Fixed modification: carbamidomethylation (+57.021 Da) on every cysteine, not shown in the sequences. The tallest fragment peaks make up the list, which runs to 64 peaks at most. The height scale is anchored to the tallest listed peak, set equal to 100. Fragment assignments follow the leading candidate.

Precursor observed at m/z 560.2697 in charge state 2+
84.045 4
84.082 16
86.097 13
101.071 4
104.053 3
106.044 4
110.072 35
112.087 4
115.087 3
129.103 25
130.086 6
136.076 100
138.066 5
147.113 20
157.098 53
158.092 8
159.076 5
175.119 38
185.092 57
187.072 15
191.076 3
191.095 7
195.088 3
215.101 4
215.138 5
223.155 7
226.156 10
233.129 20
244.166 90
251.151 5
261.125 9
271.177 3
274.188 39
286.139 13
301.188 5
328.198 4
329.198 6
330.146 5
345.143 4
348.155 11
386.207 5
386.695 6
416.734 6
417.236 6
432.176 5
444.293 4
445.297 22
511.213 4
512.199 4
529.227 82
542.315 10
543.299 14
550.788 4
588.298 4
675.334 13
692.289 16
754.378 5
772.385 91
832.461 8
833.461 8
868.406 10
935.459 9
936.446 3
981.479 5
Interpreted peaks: 147.113 = y1 +K, 244.166 = y2 +P, 588.298 = y5 +TQD, 675.334 = y6 +S, 772.385 = y7 +P, 386.695 = y7++, 935.459 = y8 +Y, 185.092 = b2 +SP, 348.155 = b3 +Y, 129.103 = y1-H2O, 130.086 = y1-NH3, 226.156 = y2-H2O, 286.139 = y5-NH3++, 754.378 = y7-H2O, 330.146 = b3-H2O, 157.098 = a2, 233.129 = int. PY-CO, 261.125 = int. PY, 345.143 = int. TQD, 432.176 = int. STQD, 529.227 = int. PSTQD, 84.045 = immonium Q-NH3, 84.082 = immonium K-NH3, 101.071 = immonium Q, 136.076 = immonium Y
Potential peptides:
  SPYPSTQDPK | almost certain
PTMs: none
Theoretical neutral mass: 1118.5244 Da
Mass error: +0.4 ppm
Explained intensity: 65%
Backbone bonds with an ion: 6 of 9
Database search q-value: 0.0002
Protein match: asparagine synthase (glutamine-hydrolyzing) (asnO5, A0ABY3ZD70)
Taxon: Streptomyces rimosus
Neutral mass: 1118.525 Da
Order not fixed by the main ion series: S1-P2, T6-D8

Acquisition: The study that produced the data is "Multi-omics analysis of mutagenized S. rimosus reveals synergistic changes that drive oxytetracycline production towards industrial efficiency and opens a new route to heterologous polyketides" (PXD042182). Sample species: Streptomyces rimosus subsp. rimosus. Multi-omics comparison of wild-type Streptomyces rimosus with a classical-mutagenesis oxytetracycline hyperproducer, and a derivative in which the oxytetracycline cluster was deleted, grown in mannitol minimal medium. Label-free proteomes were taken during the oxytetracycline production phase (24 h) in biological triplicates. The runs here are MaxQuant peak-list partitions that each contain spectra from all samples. The proteins had been digested by trypsin. The data come from Q Exactive HF. Fragment peaks have been charge-reduced to 1+ wherever their charge could be determined.